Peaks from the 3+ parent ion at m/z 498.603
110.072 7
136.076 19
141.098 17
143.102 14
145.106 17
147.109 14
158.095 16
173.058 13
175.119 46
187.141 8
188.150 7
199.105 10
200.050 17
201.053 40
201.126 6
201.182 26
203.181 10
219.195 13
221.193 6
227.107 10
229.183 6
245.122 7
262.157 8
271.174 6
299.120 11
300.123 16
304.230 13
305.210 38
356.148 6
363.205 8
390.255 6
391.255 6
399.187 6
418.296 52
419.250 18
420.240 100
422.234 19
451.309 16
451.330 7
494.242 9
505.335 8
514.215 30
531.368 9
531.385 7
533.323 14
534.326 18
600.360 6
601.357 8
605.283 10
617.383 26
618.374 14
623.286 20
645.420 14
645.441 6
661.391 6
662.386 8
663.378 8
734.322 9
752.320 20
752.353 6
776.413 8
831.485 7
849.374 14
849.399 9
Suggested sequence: [iTRAQ8plex]-LLNPEEMTSR (confidence 0.99)
Elemental formula: C56[13C]7H108N17[15N]O21S | Monoisotopic mass: 1492.7862 Da | Share of listed intensity explained: 25% | Protein's organism: Felis catus | Precursor neutral mass: 1492.787 Da | Order not shown by the fragments: T8-S9
Matched peaks:
110.072 7 none
136.076 19 none
141.098 17 none
143.102 14 none
145.106 17 none
147.109 14 none
158.095 16 y(1)-17
173.058 13 none
175.119 46 y(1)
187.141 8 none
188.150 7 none
199.105 10 none
200.050 17 none
201.053 40 none
201.126 6 none
201.182 26 none
203.181 10 none
219.195 13 none
221.193 6 none
227.107 10 none
229.183 6 none
245.122 7 y(2)-17
262.157 8 none
271.174 6 none
299.120 11 none
300.123 16 none
304.230 13 none
305.210 38 none
356.148 6 int(PEE)
363.205 8 y(3)
390.255 6 none
391.255 6 none
399.187 6 none
418.296 52 b(1)
419.250 18 none
420.240 100 none
422.234 19 none
451.309 16 none
451.330 7 none
494.242 9 y(4)
505.335 8 none
514.215 30 none
531.368 9 none
531.385 7 b(2)
533.323 14 none
534.326 18 none
600.360 6 none
601.357 8 none
605.283 10 y(5)-18
617.383 26 none
618.374 14 none
623.286 20 y(5)
645.420 14 b(3)
645.441 6 none
661.391 6 none
662.386 8 none
663.378 8 none
734.322 9 y(6)-18
752.320 20 y(6)
752.353 6 none
776.413 8 none
831.485 7 none
849.374 14 y(7)
849.399 9 none

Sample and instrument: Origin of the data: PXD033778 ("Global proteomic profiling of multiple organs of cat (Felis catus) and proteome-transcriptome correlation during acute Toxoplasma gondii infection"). Species of origin: Felis catus. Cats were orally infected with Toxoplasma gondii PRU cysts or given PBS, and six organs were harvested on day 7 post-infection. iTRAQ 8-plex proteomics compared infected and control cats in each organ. Sample conditions: time: 7 days post-infection. The proteins were cleaved with trypsin. Instrument used: TripleTOF 5600.